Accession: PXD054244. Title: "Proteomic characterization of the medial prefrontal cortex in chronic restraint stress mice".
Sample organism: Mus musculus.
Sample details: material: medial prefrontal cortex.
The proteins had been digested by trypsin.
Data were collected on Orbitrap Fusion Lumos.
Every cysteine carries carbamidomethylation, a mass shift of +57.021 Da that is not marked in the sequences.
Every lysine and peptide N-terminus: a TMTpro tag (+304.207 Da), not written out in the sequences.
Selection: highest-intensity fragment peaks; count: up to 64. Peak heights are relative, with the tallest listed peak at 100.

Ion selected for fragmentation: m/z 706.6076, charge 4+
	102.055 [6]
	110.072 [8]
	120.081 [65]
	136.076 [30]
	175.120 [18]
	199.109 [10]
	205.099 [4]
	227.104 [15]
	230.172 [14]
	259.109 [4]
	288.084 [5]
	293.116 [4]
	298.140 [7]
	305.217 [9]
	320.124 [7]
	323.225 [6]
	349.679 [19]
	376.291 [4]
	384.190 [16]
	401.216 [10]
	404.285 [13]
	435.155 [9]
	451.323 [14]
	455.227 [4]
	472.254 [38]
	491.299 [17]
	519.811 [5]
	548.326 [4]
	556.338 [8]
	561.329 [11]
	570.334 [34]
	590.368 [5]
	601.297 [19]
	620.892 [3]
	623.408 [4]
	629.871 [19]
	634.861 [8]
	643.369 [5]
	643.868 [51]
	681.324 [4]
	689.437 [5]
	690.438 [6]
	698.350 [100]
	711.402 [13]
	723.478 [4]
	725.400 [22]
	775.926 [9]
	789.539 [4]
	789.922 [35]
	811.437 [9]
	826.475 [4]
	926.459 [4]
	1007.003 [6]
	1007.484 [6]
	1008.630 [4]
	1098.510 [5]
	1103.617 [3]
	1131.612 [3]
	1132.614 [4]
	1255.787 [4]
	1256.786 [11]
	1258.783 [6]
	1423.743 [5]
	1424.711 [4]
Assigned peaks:
ion	m/z
y1	175.120
y3	401.216
y4	472.254
y5	601.297
y6	698.350
y6^2	349.679
y7	811.437
y8	926.459
y10	1098.510
b3^2	491.299
b4^2	519.811
b5^2	570.334
b6^2	643.868
b7^2	725.400
b8^2	789.922
b12^2	1007.003
y3-NH3	384.190
y4-NH3	455.227
y6-NH3	681.324
b5-H2O^2	561.329
b6-H2O^2	634.861
internal PE-CO	199.109
internal FG	205.099
internal PE	227.104
internal GDD	288.084
internal YE	293.116
internal PEA	298.140
internal FGD	320.124
internal FGDD	435.155
immonium E	102.055
immonium F	120.081
immonium Y	136.076
intact tag	305.217
Candidate peptides:
- KEDGTFYEFGDDIPEAPER, 0.99
Mods: only the fixed ones
Calculated monoisotopic mass: 2822.3896 Da
Share of listed intensity explained: 75%
Backbone bonds with an ion: 14 of 18